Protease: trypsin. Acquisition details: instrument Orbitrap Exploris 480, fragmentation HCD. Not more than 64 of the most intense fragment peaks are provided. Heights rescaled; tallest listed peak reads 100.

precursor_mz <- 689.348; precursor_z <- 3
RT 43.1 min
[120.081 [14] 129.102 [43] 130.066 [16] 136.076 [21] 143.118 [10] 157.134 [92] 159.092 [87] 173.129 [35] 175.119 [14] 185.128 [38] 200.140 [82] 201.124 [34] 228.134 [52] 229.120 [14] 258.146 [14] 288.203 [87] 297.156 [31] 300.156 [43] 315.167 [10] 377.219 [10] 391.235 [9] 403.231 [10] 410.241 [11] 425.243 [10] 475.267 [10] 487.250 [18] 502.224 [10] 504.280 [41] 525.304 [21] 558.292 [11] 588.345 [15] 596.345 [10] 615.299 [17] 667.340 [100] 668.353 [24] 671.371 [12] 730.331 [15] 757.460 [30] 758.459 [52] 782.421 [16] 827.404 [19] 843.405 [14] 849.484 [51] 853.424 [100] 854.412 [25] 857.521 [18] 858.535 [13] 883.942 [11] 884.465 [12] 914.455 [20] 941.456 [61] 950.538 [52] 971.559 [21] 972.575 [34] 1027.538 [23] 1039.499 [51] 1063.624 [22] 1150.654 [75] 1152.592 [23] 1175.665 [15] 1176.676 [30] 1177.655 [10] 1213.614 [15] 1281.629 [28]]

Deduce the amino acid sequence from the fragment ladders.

Given a precursor m/z of 689.348 and a charge of 3+, the neutral mass equals 2065.022 Da.

Here is the y series, read from the C-terminus and starting from water plus a proton (19.018):
y1 175.119: +156.101 = R
y2 288.203: +113.084 = L/I
y3 403.231: +115.028 = D
y4 504.280: +101.049 = T
y5 667.340: +163.060 = Y
y6 853.424: +186.084 = W
y7 1039.499: +186.075 = W
y8 1152.592: +113.093 = L/I
y9 1281.629: +129.037 = E
Spacing between the final y ion and MH+: 784.40 = a stretch that the mass alone does not identify

Stepping through the b ions from the N-terminus, beginning from a proton (1.007):
b2 185.128: +184.121 = a mass that would fit A + L/I
b3 300.156: +115.028 = D
b 914.455: +614.299 = a stretch that the mass alone does not identify
b 1027.538: +113.083 = L/I
b 1213.614: +186.076 = W

b 300.156 plus y 1281.629 differs from the neutral mass plus two protons by 485.25 = a stretch that the mass alone does not identify

These singly charged ions give only part of the sequence: [184.121 Da]D[485.25 Da]ELWWYTDLR. Leu and Ile weigh the same, so both are written L.

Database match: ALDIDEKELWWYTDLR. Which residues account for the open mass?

The gap of 184.121 is AL, calculated 184.121.
The gap of 485.25 is IDEK, calculated 485.249.
Calculated mass 2065.016 Da; observed 2065.022 Da.

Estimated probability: 99%
Marked peaks:
| m/z | ion |
|---|---|
| 175.119 | y1 |
| 288.203 | y2 |
| 403.231 | y3 |
| 504.280 | y4 |
| 667.340 | y5 |
| 853.424 | y6 |
| 1039.499 | y7 |
| 1152.592 | y8 |
| 1281.629 | y9 |
| 827.404 | y12^2 |
| 883.942 | y13^2 |
| 941.456 | y14^2 |
| 185.128 | b2 |
| 300.156 | b3 |
| 914.455 | b8 |
| 1027.538 | b9 |
| 1213.614 | b10 |
| 487.250 | y4-NH3 |
| 157.134 | a2 |
| 201.124 | int. LD-CO |
| 229.120 | int. LD |
| 258.146 | int. EK |
| 136.076 | Y immonium |
| 159.092 | W immonium |